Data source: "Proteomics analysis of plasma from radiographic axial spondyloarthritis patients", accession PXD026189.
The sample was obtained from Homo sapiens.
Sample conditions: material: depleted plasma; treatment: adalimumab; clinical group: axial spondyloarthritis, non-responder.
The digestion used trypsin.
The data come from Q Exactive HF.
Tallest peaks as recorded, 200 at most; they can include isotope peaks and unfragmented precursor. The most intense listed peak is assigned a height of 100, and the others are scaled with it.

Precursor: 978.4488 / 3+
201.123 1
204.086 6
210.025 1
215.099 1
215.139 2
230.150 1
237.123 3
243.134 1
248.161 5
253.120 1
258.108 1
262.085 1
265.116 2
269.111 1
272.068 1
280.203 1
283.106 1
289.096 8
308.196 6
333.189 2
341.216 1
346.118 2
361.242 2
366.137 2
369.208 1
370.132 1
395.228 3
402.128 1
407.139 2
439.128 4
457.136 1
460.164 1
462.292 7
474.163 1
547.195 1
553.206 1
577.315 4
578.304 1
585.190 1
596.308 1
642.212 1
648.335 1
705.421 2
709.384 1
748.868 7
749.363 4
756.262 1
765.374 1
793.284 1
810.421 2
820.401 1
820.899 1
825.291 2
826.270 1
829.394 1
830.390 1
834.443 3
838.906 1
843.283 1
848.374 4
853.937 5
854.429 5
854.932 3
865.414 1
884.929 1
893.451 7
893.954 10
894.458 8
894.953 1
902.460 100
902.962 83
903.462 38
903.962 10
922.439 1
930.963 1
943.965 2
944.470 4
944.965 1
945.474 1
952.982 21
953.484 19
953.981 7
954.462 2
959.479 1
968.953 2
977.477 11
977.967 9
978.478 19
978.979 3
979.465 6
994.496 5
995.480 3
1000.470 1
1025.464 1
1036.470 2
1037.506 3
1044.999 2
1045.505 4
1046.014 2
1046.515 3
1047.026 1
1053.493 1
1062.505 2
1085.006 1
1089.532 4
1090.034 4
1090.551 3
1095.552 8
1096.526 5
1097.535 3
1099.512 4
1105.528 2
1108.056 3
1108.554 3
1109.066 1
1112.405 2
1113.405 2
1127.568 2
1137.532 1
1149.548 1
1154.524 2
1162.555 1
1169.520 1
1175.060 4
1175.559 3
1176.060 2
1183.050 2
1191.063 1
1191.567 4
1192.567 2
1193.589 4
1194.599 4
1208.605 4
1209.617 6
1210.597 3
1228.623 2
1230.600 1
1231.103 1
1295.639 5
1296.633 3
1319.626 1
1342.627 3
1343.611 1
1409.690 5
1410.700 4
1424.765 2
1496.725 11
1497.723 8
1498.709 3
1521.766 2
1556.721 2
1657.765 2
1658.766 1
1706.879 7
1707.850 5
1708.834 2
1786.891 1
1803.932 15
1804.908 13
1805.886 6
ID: YTC(cam)QGNSW(diox)TPPISNSLTC(cam)EKDTLTK - favoured, 70%
Assigned peaks:
248.16: y2
361.24: y3
462.29: y4
577.32: y5
705.42: y6
834.44: y7
994.50: y8
1095.55: y9
1208.61: y10
1295.64: y11
648.34: y11^2
1409.69: y12
1496.73: y13
748.87: y13^2
1706.88: y15
853.94: y15^2
1803.93: y16
902.46: y16^2
952.98: y17^2
1105.53: y19^2
1162.56: y20^2
1191.06: y21^2
265.12: b2
553.21: b4
1343.61: b23^2
230.15: y2-H2O
596.31: y10-NH3^2
1786.89: y16-NH3
893.45: y16-H2O^2
893.95: y16-NH3^2
943.97: y17-H2O^2
944.47: y17-NH3^2
1053.49: y18-NH3^2
1096.53: y19-H2O^2
407.14: b3-H2O
793.28: b7-H2O
1112.41: b9-H2O
237.12: a2
201.12: IS internal
215.14: LT internal
262.09: TC(cam) internal
289.10: C(cam)Q internal
308.20: PPI internal
346.12: C(cam)QG internal
395.23: PPIS internal
460.16: C(cam)QGN internal
749.36: y13^2 M+1
894.46: y16-NH3^2 M+1
894.95: y16-NH3^2 M+2
902.96: y16^2 M+1
903.46: y16^2 M+2
903.96: y16^2 M+3
944.97: y17-NH3^2 M+1
945.47: y17-NH3^2 M+2
953.48: y17^2 M+1
953.98: y17^2 M+2
1113.41: b9-H2O M+1
1191.57: y21^2 M+1
1209.62: y10 M+1
1296.63: y11 M+1
1410.70: y12 M+1
1497.72: y13 M+1